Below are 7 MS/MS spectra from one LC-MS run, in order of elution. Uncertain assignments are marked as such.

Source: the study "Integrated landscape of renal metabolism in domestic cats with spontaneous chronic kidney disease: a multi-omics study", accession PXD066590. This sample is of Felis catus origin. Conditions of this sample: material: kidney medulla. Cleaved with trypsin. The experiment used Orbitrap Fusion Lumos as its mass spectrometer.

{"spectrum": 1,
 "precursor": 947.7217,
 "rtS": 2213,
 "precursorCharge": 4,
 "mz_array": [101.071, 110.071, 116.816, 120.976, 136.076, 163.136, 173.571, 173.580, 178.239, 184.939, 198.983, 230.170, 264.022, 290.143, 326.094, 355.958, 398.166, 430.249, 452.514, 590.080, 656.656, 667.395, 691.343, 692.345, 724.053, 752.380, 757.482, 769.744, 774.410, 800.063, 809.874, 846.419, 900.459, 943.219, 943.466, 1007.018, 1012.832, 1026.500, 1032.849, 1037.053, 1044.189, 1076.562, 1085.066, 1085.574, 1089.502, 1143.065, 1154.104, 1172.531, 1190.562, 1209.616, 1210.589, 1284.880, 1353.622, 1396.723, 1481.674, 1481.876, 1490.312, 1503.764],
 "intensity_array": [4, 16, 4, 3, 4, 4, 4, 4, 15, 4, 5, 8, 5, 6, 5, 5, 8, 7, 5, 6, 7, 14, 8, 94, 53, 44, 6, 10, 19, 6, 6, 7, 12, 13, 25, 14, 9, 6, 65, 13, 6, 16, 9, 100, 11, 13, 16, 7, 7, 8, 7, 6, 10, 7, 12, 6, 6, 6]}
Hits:
- (tmt)-AEFDPGQDTYQHPPK(tmt)DSSGQRVDVSPTSQR | strong
Theoretical neutral mass: 3786.8603 Da
Error: -0.7 ppm
Species: Felis catus
Fragment matches: {"774.41": "y7", "1503.76": "y14", "752.38": "y14++", "1037.05": "y17++", "1085.57": "y18++", "724.05": "y18+++", "1154.10": "y19++", "769.74": "y19+++", "900.46": "y22+++", "1032.85": "y26+++", "430.25": "b2", "692.35": "b4", "846.42": "b6", "1089.50": "b8", "1190.56": "b9", "1353.62": "b10", "1481.67": "b11", "809.87": "b12++", "1143.07": "b16++", "1209.62": "y20-NH3++", "1172.53": "b9-H2O", "943.22": "prec-H2O++++", "943.47": "prec-NH3++++", "398.17": "DPGQ internal", "667.40": "PPK(tmt)D internal", "101.07": "immonium Q", "110.07": "immonium H", "136.08": "immonium Y", "230.17": "cleaved tag"}

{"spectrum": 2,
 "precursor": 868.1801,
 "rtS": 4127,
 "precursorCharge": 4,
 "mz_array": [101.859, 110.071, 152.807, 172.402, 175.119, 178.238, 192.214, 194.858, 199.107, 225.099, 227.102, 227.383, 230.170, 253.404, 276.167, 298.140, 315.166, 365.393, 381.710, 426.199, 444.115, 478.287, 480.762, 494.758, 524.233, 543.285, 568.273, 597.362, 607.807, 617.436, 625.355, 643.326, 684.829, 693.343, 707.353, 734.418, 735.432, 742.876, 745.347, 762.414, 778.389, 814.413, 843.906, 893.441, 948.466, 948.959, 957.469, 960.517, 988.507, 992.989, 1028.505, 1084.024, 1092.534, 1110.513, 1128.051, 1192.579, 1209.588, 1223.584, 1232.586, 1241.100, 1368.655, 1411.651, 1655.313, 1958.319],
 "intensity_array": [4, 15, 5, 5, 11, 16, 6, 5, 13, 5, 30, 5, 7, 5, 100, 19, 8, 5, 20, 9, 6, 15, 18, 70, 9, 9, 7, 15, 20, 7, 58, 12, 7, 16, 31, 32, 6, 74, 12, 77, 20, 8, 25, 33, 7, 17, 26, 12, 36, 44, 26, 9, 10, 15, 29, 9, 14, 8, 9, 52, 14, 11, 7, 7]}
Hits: no reliable match

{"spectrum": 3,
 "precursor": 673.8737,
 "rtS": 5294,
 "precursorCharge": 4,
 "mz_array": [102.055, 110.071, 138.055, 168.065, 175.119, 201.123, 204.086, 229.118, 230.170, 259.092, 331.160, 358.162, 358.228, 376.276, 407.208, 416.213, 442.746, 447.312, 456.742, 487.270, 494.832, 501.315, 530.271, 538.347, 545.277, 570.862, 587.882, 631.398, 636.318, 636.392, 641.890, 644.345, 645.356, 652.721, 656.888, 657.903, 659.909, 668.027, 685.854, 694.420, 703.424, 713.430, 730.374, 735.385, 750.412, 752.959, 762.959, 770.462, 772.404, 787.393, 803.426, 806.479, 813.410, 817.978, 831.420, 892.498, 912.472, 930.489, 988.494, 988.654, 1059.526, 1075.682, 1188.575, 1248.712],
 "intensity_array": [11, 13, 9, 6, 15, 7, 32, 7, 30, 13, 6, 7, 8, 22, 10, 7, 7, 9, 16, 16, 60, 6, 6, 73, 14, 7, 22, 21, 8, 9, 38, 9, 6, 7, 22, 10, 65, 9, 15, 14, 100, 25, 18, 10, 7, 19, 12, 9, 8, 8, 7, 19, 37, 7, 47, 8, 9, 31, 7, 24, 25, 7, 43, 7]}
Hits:
- (tmt)-QEWGTVEEVSGSVSPGTK(tmt)K(tmt) | very strong
Theoretical neutral mass: 2691.4688 Da
Error: -1.2 ppm
Species: Felis catus
Fragment matches: {"376.28": "y1", "988.65": "y5", "494.83": "y5++", "1075.68": "y6", "538.35": "y6++", "587.88": "y7++", "631.40": "y8++", "659.91": "y9++", "703.42": "y10++", "752.96": "y11++", "358.23": "b1", "487.27": "b2", "730.37": "b4", "831.42": "b5", "930.49": "b6", "1059.53": "b7", "1188.58": "b8", "694.42": "y10-H2O++", "813.41": "b5-H2O", "912.47": "b6-H2O", "645.36": "a3", "803.43": "a5", "201.12": "TV internal", "229.12": "VE internal", "259.09": "EE internal", "331.16": "VSGS internal", "358.16": "VEE internal", "102.06": "immonium E", "230.17": "cleaved tag"}

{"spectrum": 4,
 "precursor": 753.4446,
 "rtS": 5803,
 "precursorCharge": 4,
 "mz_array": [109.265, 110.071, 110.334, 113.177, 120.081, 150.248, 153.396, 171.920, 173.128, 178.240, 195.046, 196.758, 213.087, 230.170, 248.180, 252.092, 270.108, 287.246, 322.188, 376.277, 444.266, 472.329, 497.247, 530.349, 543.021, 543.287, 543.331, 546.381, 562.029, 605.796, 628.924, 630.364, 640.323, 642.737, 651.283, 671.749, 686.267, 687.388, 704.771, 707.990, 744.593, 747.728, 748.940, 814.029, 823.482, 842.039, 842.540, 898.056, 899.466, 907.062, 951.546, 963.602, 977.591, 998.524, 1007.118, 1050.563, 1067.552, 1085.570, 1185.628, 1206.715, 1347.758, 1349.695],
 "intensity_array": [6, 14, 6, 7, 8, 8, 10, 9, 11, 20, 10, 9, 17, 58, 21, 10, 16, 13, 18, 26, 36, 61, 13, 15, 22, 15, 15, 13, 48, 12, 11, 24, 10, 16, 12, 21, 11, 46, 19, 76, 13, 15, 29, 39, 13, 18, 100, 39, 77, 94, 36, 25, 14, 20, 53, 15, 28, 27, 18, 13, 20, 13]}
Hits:
- (tmt)-VDVSGPDVSIEGPDGK(tmt)LK(tmt)GPK(tmt) | very strong
Theoretical neutral mass: 3009.7522 Da
Error: -1.0 ppm
Species: Felis catus
Fragment matches: {"376.28": "y1", "530.35": "y3", "707.99": "y7++", "472.33": "y7+++", "814.03": "y9++", "543.02": "y9+++", "842.54": "y10++", "562.03": "y10+++", "907.06": "y11++", "963.60": "y12++", "642.74": "y12+++", "1007.12": "y13++", "671.75": "y13+++", "704.77": "y14+++", "823.48": "y18+++", "444.27": "b2", "543.33": "b3", "630.36": "b4", "687.39": "b5", "899.47": "b7", "1085.57": "b9", "898.06": "y11-H2O++", "1067.55": "b9-H2O", "748.94": "prec-H2O++++", "213.09": "PD internal", "270.11": "GPD internal", "230.17": "cleaved tag"}

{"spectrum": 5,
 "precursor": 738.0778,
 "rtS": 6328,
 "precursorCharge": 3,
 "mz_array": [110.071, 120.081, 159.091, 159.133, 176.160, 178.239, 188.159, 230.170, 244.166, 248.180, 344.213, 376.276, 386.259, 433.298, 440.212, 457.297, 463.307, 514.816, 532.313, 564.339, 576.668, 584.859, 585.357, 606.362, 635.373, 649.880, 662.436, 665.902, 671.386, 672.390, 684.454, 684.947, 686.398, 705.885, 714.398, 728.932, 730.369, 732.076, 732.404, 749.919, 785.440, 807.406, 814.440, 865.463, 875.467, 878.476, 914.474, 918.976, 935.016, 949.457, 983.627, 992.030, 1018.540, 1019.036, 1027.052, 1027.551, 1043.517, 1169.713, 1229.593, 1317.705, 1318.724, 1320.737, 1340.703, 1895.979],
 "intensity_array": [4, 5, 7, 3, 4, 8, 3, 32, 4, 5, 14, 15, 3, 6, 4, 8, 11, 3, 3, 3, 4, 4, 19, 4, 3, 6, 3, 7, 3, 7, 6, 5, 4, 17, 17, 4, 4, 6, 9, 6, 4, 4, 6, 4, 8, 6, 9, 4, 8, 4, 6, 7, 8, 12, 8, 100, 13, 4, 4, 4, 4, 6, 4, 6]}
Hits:
- (tmt)-NLQEAEEWYK(tmt)SK(tmt) | very strong
Theoretical neutral mass: 2211.2144 Da
Error: -1.3 ppm
Fragment matches: {"376.28": "y1", "463.31": "y2", "983.63": "y4", "1169.71": "y5", "649.88": "y6++", "749.92": "y8++", "814.44": "y9++", "878.48": "y10++", "935.02": "y11++", "344.21": "b1", "457.30": "b2", "585.36": "b3", "714.40": "b4", "785.44": "b5", "914.47": "b6", "1043.52": "b7", "1229.59": "b8", "875.47": "b10++", "918.98": "b11++", "705.89": "y7-NH3++", "732.08": "prec-H2O+++", "732.40": "prec-NH3+++", "159.09": "immonium W", "230.17": "cleaved tag"}

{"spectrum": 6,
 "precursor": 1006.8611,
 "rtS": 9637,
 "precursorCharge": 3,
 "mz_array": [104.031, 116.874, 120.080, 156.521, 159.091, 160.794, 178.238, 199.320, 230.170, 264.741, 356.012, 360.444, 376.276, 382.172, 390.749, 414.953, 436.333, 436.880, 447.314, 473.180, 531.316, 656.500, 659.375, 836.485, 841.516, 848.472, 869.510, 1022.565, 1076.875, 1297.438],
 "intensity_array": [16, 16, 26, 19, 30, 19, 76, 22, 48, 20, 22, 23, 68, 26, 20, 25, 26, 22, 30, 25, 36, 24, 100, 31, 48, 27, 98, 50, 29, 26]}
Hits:
- (tmt)-GIMQPIPTC(cam)NIWDQIWNFQAK(tmt) | strong
Theoretical neutral mass: 3017.5661 Da
Error: -1.5 ppm
Species: Felis catus
Fragment matches: {"376.28": "y1", "447.31": "y2", "836.49": "y5", "1022.57": "y6", "531.32": "b3", "659.38": "b4", "869.51": "b6", "841.52": "a6", "473.18": "PTC(cam)N internal", "120.08": "immonium F", "159.09": "immonium W", "230.17": "cleaved tag"}

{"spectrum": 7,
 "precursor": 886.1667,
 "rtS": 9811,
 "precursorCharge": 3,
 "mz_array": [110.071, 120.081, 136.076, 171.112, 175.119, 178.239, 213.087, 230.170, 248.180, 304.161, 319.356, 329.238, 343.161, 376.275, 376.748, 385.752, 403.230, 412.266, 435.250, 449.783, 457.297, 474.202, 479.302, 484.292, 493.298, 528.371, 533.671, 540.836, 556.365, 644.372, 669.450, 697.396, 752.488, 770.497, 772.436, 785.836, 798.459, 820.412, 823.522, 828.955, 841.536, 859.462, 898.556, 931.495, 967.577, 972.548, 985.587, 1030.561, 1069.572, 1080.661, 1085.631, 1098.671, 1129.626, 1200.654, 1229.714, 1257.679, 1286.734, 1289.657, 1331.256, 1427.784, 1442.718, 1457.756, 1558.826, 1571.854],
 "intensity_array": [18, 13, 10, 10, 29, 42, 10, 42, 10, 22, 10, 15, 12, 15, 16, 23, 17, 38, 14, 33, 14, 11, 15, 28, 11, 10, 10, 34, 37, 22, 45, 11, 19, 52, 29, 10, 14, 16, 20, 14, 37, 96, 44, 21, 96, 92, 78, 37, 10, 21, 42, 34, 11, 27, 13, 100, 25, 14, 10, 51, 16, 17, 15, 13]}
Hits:
- (tmt)-VQVLTAGSLMGLGDIISQQLVER | very strong
Theoretical neutral mass: 2655.4832 Da
Error: -1.9 ppm
Species: Felis catus
Fragment matches: {"175.12": "y1", "304.16": "y2", "403.23": "y3", "644.37": "y5", "772.44": "y6", "859.46": "y7", "972.55": "y8", "1085.63": "y9", "1200.65": "y10", "1257.68": "y11", "1427.78": "y13", "1558.83": "y14", "329.24": "b1", "457.30": "b2", "556.37": "b3", "669.45": "b4", "770.50": "b5", "841.54": "b6", "898.56": "b7", "985.59": "b8", "1098.67": "b9", "1229.71": "b10", "1286.73": "b11", "1571.85": "b14", "752.49": "b5-H2O", "823.52": "b6-H2O", "967.58": "b8-H2O", "1080.66": "b9-H2O", "528.37": "a3", "171.11": "GL internal", "343.16": "GLGD internal", "230.17": "cleaved tag"}